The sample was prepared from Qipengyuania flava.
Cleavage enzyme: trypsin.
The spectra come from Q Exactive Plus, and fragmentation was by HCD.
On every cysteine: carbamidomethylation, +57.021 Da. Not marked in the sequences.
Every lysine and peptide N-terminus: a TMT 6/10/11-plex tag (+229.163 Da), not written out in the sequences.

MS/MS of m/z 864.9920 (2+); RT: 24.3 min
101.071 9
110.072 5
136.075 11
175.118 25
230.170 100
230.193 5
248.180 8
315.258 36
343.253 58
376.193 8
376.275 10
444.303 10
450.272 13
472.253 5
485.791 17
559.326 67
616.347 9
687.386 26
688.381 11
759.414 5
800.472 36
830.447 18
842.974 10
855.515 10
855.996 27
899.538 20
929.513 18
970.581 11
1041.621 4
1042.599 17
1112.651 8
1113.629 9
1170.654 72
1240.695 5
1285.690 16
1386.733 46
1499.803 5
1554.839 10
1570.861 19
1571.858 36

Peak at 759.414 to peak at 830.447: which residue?
Difference 71.033, in line with alanine (A) (residue mass 71.037).

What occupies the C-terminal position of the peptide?
The residue is arginine (R).

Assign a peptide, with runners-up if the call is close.
#1 ITDGAIVAAAQLSNR 99%

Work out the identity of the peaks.
| m/z | ion |
|---|---|
| 101.071 | imm(Q) |
| 175.118 | y1 |
| 230.170 | cleaved tag |
| 315.258 | a1 |
| 343.253 | b1 |
| 376.193 | y3 |
| 444.303 | b2 |
| 472.253 | y4-NH3 |
| 559.326 | b3 |
| 616.347 | b4 |
| 687.386 | b5 |
| 688.381 | y6 |
| 759.414 | y7 |
| 800.472 | b6 |
| 830.447 | y8 |
| 855.996 | precursor-H2O++ |
| 899.538 | b7 |
| 929.513 | y9 |
| 970.581 | b8 |
| 1041.621 | b9 |
| 1042.599 | y10 |
| 1112.651 | b10 |
| 1113.629 | y11 |
| 1170.654 | y12 |
| 1240.695 | b11 |
| 1285.690 | y13 |
| 1386.733 | y14 |

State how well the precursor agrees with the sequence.
Since the calculated m/z is 864.9939, the error works out to -2.2 ppm.

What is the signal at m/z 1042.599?
The signal at m/z 1042.599 is annotated y10: the last 10 residues (IVAAAQLSNR), charge 1+.

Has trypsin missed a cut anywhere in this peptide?
There are none.